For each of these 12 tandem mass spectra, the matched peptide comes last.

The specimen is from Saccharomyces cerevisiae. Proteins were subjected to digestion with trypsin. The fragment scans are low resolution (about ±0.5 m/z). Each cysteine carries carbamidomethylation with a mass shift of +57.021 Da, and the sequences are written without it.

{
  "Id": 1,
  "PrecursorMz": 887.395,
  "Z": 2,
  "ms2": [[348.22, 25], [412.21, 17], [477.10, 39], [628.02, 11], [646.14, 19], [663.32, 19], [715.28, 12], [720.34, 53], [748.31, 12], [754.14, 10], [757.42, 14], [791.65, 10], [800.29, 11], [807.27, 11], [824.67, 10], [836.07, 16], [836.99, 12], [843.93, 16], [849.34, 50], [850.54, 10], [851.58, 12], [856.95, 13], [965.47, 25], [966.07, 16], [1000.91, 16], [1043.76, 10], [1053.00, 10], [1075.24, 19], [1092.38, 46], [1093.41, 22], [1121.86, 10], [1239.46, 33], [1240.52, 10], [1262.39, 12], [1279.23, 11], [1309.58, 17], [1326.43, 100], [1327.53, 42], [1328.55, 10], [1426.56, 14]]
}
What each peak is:
1326.43: y12
720.34: y7
849.34: y8
1092.38: y10
1327.53: y12 isotope
477.10: y4
1239.46: y11
348.22: y3
663.32: y6
1309.58: y12-NH3
843.93: y16++
1426.56: b14
800.29: y15++
850.54: y8 isotope
1240.52: y11 isotope
Assignment: SSSSVSFNEEGSVESNK [near certain, 99%]

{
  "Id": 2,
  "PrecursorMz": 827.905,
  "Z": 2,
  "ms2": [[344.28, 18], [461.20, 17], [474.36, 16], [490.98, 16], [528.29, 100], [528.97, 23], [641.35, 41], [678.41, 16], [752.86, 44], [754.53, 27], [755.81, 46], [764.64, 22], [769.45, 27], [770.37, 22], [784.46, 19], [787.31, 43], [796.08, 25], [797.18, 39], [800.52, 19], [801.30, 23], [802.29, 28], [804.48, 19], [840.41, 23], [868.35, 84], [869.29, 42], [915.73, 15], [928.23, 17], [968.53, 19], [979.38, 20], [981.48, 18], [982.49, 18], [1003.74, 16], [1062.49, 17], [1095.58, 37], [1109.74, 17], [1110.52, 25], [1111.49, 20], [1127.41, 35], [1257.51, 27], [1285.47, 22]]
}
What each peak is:
528.29: y4
868.35: y7
787.31: b7
869.29: y7 isotope
641.35: y5
1095.58: y9
1127.41: b10
754.53: y6
769.45: b7-H2O or y13-H2O++
1110.52: b10-NH3
1111.49: b10-NH3 isotope
981.48: y8
Assignment: VTDDENINLIYM[Oxidation]AK [very likely, 90%]

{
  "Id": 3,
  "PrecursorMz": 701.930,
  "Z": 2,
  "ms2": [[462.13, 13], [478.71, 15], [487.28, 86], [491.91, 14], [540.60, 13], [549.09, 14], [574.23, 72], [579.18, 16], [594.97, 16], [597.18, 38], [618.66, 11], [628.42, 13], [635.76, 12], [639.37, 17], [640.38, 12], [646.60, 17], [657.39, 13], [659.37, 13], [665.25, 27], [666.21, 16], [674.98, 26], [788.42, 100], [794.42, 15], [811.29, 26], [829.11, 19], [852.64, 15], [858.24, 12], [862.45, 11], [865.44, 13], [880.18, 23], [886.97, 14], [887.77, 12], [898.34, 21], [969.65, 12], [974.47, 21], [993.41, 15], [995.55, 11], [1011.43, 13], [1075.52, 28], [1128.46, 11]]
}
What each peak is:
788.42: y7
487.28: y4
574.23: y5
597.18: b6-H2O
1075.52: y10
974.47: y9
898.34: b9-H2O
594.97: y11++
1011.43: b10-H2O
1128.46: b11
Assignment: ITITSVTLSLVQK [near certain, 99%]

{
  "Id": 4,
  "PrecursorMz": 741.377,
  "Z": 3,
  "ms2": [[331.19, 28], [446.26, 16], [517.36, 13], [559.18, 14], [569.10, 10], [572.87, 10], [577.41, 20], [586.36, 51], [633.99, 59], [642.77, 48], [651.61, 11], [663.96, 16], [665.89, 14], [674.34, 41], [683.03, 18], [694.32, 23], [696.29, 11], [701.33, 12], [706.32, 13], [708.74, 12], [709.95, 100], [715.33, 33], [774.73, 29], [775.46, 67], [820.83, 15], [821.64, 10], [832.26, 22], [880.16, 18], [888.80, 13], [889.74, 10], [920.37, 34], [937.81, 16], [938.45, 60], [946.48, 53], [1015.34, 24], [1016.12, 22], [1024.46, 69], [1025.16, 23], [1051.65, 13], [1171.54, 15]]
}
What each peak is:
1024.46: b19++
775.46: y7
938.45: y8
633.99: b12-H2O++
946.48: b17++
586.36: b11++
642.77: b12++
674.34: y6
715.33: b13-H2O++
331.19: y3
832.26: b15++
577.41: b11-H2O++
880.16: b16-H2O++
446.26: y4
1171.54: b11
559.18: y5
888.80: b16++
1051.65: y9
Assignment: TGTDVHFQTALLYTDIDGVR [very likely, 90%]

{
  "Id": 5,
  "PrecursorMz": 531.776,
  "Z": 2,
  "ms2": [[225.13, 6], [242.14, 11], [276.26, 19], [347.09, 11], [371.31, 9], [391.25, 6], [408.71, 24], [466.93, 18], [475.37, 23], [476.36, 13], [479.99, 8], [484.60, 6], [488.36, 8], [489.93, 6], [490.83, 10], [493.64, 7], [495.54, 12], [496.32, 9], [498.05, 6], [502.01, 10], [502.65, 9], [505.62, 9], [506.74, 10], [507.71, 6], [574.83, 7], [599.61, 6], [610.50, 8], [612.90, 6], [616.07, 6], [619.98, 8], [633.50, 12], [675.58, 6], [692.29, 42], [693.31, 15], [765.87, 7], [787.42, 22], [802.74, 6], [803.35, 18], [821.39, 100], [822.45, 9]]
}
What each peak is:
821.39: y7
692.29: y6
475.37: y8++
787.42: b7
276.26: y2
803.35: y7-H2O
693.31: y6 isotope
242.14: b2
822.45: y7 isotope
371.31: b3
225.13: b2-NH3
Assignment: IKESEAETR [near certain, 98%]

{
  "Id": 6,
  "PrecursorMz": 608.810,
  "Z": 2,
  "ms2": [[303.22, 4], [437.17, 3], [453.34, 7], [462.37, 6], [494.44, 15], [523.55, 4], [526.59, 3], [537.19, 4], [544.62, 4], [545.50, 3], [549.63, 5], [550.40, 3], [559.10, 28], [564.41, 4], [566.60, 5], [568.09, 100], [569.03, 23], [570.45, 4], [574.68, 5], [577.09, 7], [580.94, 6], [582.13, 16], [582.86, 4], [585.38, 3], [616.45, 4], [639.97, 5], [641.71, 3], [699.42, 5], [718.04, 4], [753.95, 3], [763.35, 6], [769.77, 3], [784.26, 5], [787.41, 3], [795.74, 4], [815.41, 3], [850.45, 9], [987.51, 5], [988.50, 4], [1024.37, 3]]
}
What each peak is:
494.44: y8++
850.45: y7
763.35: y6
987.51: y8
784.26: b7-NH3
616.45: y5
303.22: y2
437.17: b4-NH3
1024.37: b9-H2O
Assignment: QTHSM[Oxidation]AELKR [very likely, 90%]

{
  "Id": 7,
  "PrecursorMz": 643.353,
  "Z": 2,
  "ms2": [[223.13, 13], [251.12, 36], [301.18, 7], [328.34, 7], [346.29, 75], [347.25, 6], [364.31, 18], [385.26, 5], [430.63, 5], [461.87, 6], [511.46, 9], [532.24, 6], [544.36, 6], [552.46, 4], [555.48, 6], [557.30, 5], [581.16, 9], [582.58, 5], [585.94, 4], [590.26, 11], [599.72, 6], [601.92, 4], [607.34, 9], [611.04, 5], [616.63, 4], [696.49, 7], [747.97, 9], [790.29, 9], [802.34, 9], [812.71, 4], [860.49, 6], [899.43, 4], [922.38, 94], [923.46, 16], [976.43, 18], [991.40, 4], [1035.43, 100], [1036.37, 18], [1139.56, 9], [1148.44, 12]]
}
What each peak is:
1035.43: y8
922.38: y7
346.29: b3-H2O
251.12: b2
976.43: b8
1036.37: y8 isotope
364.31: b3
923.46: y7 isotope
223.13: a2
1148.44: y9
590.26: b5
1139.56: b9
790.29: b7
461.87: y7++
Assignment: HIIPESLWYK [near certain, 99%]

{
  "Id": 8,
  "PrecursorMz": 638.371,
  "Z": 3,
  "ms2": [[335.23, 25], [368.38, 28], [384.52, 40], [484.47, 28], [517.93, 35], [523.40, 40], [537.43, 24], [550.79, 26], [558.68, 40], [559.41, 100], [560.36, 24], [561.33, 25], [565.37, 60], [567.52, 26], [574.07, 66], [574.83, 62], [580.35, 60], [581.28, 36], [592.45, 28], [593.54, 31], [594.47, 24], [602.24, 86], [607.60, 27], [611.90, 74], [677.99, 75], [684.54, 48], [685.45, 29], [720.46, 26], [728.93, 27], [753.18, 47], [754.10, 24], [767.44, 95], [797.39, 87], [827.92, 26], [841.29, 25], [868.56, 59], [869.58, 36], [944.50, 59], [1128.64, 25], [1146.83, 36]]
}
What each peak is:
559.41: y5
767.44: y7
797.39: b7
677.99: b12++
574.07: b10++
868.56: y8
944.50: b8
684.54: b6
523.40: b9++
558.68: y10++
384.52: y7++
869.58: y8 isotope
1146.83: b10
484.47: b4
368.38: b3-NH3
841.29: b15++
1128.64: b10-H2O
560.36: y5 isotope
Assignment: RIDVVTIFTTHATLLGR [near certain, 99%]

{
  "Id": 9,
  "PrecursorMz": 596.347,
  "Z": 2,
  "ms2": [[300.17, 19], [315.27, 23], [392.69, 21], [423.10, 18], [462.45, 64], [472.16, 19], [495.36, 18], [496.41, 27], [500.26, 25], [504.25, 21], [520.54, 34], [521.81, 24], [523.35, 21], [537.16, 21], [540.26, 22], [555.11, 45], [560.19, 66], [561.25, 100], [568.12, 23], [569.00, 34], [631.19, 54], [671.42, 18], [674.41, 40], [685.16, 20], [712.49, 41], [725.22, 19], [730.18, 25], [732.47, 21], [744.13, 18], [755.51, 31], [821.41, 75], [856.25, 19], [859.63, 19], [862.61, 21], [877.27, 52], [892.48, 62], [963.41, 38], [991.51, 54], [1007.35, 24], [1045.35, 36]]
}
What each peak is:
561.25: y5
821.41: y7
462.45: y4
892.48: y8
631.19: b6
991.51: y9
877.27: b8
712.49: b7-H2O
674.41: y6
1045.35: b10
496.41: y9++
730.18: b7
500.26: b5-H2O
315.27: y3
300.17: b3
Assignment: TVVAFIVM[Oxidation]PAK [near certain, 99%]

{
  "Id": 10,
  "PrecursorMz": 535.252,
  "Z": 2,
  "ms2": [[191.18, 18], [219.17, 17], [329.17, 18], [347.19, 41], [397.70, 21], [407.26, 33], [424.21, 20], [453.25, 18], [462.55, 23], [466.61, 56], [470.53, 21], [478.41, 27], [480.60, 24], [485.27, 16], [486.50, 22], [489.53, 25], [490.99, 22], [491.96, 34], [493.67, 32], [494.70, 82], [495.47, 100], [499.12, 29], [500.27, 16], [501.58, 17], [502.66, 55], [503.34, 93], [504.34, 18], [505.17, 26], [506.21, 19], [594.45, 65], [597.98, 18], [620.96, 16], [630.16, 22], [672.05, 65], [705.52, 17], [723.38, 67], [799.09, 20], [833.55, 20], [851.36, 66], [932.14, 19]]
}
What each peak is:
495.47: y4
723.38: y6
851.36: y7
594.45: y5
347.19: b3
424.21: y3
329.17: b3-H2O
191.18: a2
219.17: b2
Assignment: M[Oxidation]AQEVANYK [near certain, 99%]

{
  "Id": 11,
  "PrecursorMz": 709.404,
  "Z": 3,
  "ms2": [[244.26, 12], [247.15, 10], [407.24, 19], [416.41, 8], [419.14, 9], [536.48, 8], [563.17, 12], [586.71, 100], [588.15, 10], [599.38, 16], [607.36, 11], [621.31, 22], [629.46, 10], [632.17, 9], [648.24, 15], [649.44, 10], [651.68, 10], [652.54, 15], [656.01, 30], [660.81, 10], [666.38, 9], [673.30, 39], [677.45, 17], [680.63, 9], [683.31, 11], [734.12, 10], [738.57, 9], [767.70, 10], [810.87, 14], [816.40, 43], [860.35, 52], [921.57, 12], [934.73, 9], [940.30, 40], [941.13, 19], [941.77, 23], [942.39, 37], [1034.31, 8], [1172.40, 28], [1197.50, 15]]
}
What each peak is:
860.35: b17++
816.40: y7
940.30: y18++
942.39: b18++
656.01: b13++
621.31: y12++
407.24: y3
599.38: b12++
1197.50: b12
810.87: b16++
244.26: y2
247.15: b2
Assignment: VFPPTELTAAAVLPNVVYPK [very likely, 90%]

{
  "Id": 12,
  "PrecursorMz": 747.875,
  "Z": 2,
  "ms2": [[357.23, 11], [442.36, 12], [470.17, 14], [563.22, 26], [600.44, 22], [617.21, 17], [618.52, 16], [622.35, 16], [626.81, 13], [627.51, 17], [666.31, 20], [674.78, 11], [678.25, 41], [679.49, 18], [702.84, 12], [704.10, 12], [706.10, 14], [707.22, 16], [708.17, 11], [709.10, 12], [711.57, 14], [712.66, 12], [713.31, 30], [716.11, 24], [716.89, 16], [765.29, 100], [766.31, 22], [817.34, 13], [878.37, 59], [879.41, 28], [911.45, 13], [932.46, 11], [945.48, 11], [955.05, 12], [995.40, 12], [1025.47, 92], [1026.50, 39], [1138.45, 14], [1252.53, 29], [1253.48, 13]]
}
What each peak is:
765.29: y7
1025.47: y9
878.37: y8
678.25: y6
1026.50: y9 isotope
713.31: b6-NH3
1252.53: y11
879.41: y8 isotope
563.22: y5
766.31: y7 isotope
617.21: b5
1138.45: y10
470.17: b4
817.34: b7
626.81: y11++
1253.48: y11 isotope
357.23: b3
932.46: b8
Assignment: IENIM[Oxidation]ISDSSEIK [near certain, 99%]